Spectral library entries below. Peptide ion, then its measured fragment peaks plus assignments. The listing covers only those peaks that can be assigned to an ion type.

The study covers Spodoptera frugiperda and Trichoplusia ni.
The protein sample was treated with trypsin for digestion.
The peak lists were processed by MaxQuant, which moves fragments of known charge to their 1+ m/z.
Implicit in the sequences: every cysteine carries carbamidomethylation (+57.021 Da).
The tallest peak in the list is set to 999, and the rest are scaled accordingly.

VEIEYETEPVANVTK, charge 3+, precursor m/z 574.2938
728.432/999[y7] 136.076/201[imm(Y)]
532.308/188[y5] 201.124/170[a2]
229.119/160[b2] 631.379/103[y6]
471.248/96[b4] 243.133/71[internal EI]
293.113/71[internal EY] 169.134/40[internal PV-CO]
215.138/38[internal EI-CO] 481.280/35[internal PVANV]
197.129/35[internal PV] 342.203/33[b3]
461.272/32[y4] 634.309/31[b5]
382.208/30[internal PVAN] 265.120/28[internal EY-CO]
129.103/27[y1-H2O] 285.155/27[internal VAN]
406.201/22[internal IEY] 147.112/17[y1]
Match confidence: 99%

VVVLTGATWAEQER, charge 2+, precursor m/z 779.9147
1148.535/999[y10] 1047.487/825[y9]
1261.620/535[y11] 199.144/471[b2]
1360.687/339[y12] 919.428/319[y7]
298.213/275[b3] 818.380/222[y6]
171.149/221[a2] 990.466/200[y8]
632.301/153[y5] 1130.521/100[y10-H2O]
561.264/72[y4] 1243.610/69[y11-H2O]
432.221/64[y3] 175.119/55[y1]
185.165/55[internal VL-CO] 213.160/54[internal VL]
1029.470/53[y9-H2O] 1342.676/49[y12-H2O]
296.197/44[internal VLT-H2O] 314.207/43[internal VLT]
413.276/35[internal VVLT] 411.297/35[b4]
312.228/31[internal VVL] 215.139/26[internal LT]
383.302/22[a4] 512.348/20[b5]
304.162/18[y2] 230.114/17[internal TGA]
901.422/16[y7-H2O] 615.276/15[y5-NH3]
415.194/13[y3-NH3] 801.359/12[y6-NH3]
972.455/12[y8-H2O] 159.076/11[internal TG]
902.407/11[y7-NH3] 187.145/11[internal LT-CO]
494.336/10[b5-H2O]
Match confidence: 99%